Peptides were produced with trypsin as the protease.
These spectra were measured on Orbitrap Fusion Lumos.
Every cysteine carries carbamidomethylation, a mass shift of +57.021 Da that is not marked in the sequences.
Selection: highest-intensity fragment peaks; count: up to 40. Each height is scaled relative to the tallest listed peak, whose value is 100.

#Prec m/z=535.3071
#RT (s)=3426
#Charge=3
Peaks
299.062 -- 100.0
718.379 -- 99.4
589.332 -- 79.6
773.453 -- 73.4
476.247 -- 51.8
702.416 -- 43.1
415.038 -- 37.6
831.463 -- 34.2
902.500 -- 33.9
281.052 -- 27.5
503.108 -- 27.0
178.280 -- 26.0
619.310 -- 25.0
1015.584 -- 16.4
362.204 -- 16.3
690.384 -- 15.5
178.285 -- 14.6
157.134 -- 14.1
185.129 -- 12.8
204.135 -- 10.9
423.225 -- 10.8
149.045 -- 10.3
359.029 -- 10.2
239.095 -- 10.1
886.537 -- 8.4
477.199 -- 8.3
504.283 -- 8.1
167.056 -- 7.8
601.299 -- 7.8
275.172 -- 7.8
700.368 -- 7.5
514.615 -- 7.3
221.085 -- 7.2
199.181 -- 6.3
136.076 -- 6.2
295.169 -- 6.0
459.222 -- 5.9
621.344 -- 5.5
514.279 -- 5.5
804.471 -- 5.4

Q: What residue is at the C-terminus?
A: That is lysine (K).

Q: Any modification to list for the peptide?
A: None.

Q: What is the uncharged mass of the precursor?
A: A neutral mass of 1602.899 Da follows from (m/z − 1.00728) × 3.

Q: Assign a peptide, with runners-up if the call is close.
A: KLFDDVIALINSAGK (very high, 99%)

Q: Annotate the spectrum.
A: b6 718.379 | y6 589.332 | y8 773.453 | y5 476.247 | y7 702.416 | b7 831.463 | b8 902.500 | b5 619.310 | b9 1015.584 | y4 362.204 | a6 690.384 | internal IA-CO 157.134 | internal IA 185.129 | y2 204.135 | y9 886.537 | internal FDDV 477.199 | b4 504.283 | b5-H2O 601.299 | y3 275.172 | b6-H2O 700.368 | y6 2+ 295.169 | y5-NH3 459.222